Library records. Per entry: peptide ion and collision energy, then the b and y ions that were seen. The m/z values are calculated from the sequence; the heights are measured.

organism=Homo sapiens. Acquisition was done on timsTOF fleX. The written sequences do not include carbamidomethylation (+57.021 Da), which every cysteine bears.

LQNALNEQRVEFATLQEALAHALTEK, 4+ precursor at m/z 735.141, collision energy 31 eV
242.150	36	b(2)
356.193	61	b(3)
377.203	75	y(3)
385.214	68	y(7)^2+
427.230	77	b(4)
490.287	36	y(4)
540.314	29	b(5)
605.825	71	y(11)^2+
648.339	100	b(11)^2+
662.367	41	y(12)^2+
698.383	59	y(6)
712.891	50	y(13)^2+
769.420	38	y(7)
807.915	71	b(14)^2+
821.944	41	y(15)^2+
882.504	44	y(8)
911.458	79	b(8)
953.541	73	y(9)
1028.526	16	b(18)^2+
1082.584	59	y(10)
1210.643	68	y(11)

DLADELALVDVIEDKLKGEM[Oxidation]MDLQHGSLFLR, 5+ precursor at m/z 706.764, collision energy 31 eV
300.155	64	b(3)
415.182	21	b(4)
415.238	86	y(7)^2+
479.267	51	y(8)^2+
535.809	80	y(9)^2+
544.225	61	b(5)
548.355	20	y(4)
635.388	35	y(5)
657.309	36	b(6)
692.409	50	y(6)
728.346	56	b(7)
825.392	100	y(14)^2+
829.468	30	y(7)
841.430	48	b(8)
940.499	53	b(9)
945.982	67	y(16)^2+
957.526	48	y(8)
1010.029	28	y(17)^2+
1055.526	26	b(10)
1067.543	48	y(18)^2+
1070.611	30	y(9)
1185.637	56	y(10)
1295.654	45	y(22)^2+

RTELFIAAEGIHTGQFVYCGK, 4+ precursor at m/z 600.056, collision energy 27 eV
364.165	24	y(3)
380.721	44	b(6)^2+
387.186	31	y(6)^2+
387.199	40	b(3)
500.283	81	b(4)
527.228	31	y(4)
530.250	40	y(9)^2+
544.790	38	b(10)^2+
598.779	34	y(10)^2+
626.297	20	y(5)
647.351	100	b(5)
683.832	37	y(12)^2+
720.386	37	b(13)^2+
748.354	52	y(13)^2+
760.435	54	b(6)
773.365	32	y(6)
783.872	57	y(14)^2+
812.926	32	b(15)^2+
819.391	40	y(15)^2+
831.472	48	b(7)
875.933	38	y(16)^2+
901.424	27	y(7)
902.509	16	b(8)
958.445	20	y(8)
1059.493	24	y(9)
1196.552	22	y(10)

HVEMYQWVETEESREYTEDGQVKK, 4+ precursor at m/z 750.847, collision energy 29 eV
366.177	32	b(3)
374.276	39	y(3)
394.673	45	b(6)^2+
452.740	36	y(8)^2+
487.713	52	b(7)^2+
497.218	55	b(4)
537.247	60	b(8)^2+
559.356	42	y(5)
660.281	39	b(5)
674.383	6	y(6)
784.881	41	y(13)^2+
788.340	29	b(6)
803.426	18	y(7)
849.402	56	y(14)^2+
899.926	41	y(15)^2+
904.473	22	y(8)
964.448	100	y(16)^2+
967.423	54	b(15)^2+
974.419	37	b(7)
1013.982	20	y(17)^2+
1073.487	24	b(8)
1107.021	36	y(18)^2+

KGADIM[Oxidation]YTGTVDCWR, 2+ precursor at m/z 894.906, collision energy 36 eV
372.188	71	b(4)
521.229	54	y(3)
795.371	40	b(7)
893.393	64	y(7)
896.418	100	b(8)
1304.540	49	y(10)

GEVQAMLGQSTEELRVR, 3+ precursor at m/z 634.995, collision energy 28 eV
286.140	32	b(3)
485.235	18	b(5)
495.272	18	y(8)^2+
559.302	16	y(9)^2+
587.812	12	y(10)^2+
644.354	23	y(11)^2+
709.875	31	y(12)^2+
729.360	21	b(7)
745.393	100	y(13)^2+
786.381	23	b(8)
809.422	30	y(14)^2+
858.957	15	y(15)^2+
989.537	10	y(8)
1117.596	11	y(9)

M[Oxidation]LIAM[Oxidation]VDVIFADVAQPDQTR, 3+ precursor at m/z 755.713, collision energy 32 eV
374.211	29	b(3)
404.225	26	y(3)
445.248	24	b(4)
457.738	33	y(8)^2+
515.252	4	y(9)^2+
519.252	21	y(4)
550.770	25	y(10)^2+
592.283	13	b(5)
616.305	81	y(5)
624.304	12	y(11)^2+
680.846	20	y(12)^2+
691.352	41	b(6)
730.381	19	y(13)^2+
744.363	77	y(6)
806.379	29	b(7)
815.401	100	y(7)
905.447	29	b(8)
910.946	21	y(16)^2+
914.469	26	y(8)
946.465	28	y(17)^2+
1018.531	28	b(9)
1029.496	27	y(9)
1100.533	38	y(10)
1165.600	10	b(10)
1236.637	23	b(11)
1247.601	11	y(11)
1351.664	15	b(12)
1450.732	16	b(13)

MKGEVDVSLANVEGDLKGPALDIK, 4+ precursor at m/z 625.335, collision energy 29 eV
375.224	37	y(3)
423.705	97	b(8)^2+
488.308	84	y(4)
545.275	66	b(5)
563.827	71	y(11)^2+
628.348	89	y(12)^2+
656.398	62	y(6)
660.302	72	b(6)
677.882	100	y(13)^2+
713.419	63	y(7)
715.353	24	b(14)^2+
734.904	74	y(14)^2+
759.371	45	b(7)
770.422	87	y(15)^2+
826.965	63	y(16)^2+
829.409	41	b(16)^2+
846.403	87	b(8)
870.481	75	y(17)^2+
959.487	10	b(9)
977.528	47	y(19)^2+
1030.524	39	b(10)
1069.625	14	y(10)
1126.647	28	y(11)

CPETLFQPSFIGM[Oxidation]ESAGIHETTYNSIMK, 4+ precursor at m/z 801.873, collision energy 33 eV
488.181	42	b(4)
601.265	33	b(5)
612.290	41	y(10)^2+
697.343	39	y(12)^2+
748.333	27	b(6)
876.392	100	b(7)
914.416	70	y(16)^2+
942.927	66	y(17)^2+
957.471	38	y(8)
999.469	27	y(18)^2+
1060.477	34	b(9)
1073.003	30	y(19)^2+
1116.519	34	y(20)^2+
1165.046	43	y(21)^2+
1207.545	13	b(10)

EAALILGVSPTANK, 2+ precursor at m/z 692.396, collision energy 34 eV
385.208	71	b(4)
498.292	100	b(5)
530.293	74	y(5)
611.376	92	b(6)
617.325	67	y(6)
668.398	47	b(7)
716.394	40	y(7)
773.415	68	y(8)
854.498	49	b(9)
886.499	73	y(9)
999.583	45	y(10)

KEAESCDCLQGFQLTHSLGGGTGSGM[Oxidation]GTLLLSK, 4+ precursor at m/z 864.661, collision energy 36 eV
234.145	11	y(2)
347.229	9	y(3)
410.661	21	b(7)^2+
439.754	31	y(8)^2+
458.225	20	b(4)
460.313	23	y(4)
468.265	18	y(9)^2+
490.676	67	b(8)^2+
511.781	35	y(10)^2+
540.292	30	y(11)^2+
545.257	49	b(5)
547.218	45	b(9)^2+
573.397	25	y(5)
590.816	39	y(12)^2+
611.247	57	b(10)^2+
619.326	40	y(13)^2+
639.758	36	b(11)^2+
647.837	27	y(14)^2+
674.445	30	y(6)
676.348	36	y(15)^2+
705.287	11	b(6)
713.292	4	b(12)^2+
731.466	100	y(7)
732.890	7	y(16)^2+
776.406	30	y(17)^2+
777.322	35	b(13)^2+
820.314	24	b(7)
833.864	39	b(14)^2+
844.935	16	y(18)^2+
878.502	22	y(8)
884.387	4	b(15)^2+
895.459	27	y(19)^2+
935.523	49	y(9)
952.001	20	y(20)^2+
952.917	22	b(16)^2+
980.345	24	b(8)
996.433	26	b(17)^2+
1016.031	45	y(21)^2+
1022.555	36	y(10)
1052.975	25	b(18)^2+
1079.577	31	y(11)
1081.486	18	b(19)^2+
1089.565	33	y(22)^2+
1093.429	27	b(9)
1109.996	32	b(20)^2+
1118.076	66	y(23)^2+
1138.507	41	b(21)^2+
1180.624	17	y(12)
1182.105	29	y(24)^2+
1189.031	42	b(22)^2+
1217.542	31	b(23)^2+
1221.487	20	b(10)
1238.647	13	y(25)^2+
1261.058	49	b(24)^2+
1278.509	23	b(11)
1289.568	22	b(25)^2+
1351.689	18	y(15)
1425.577	20	b(12)
1442.121	9	b(28)^2+
1464.773	12	y(16)
1553.636	10	b(13)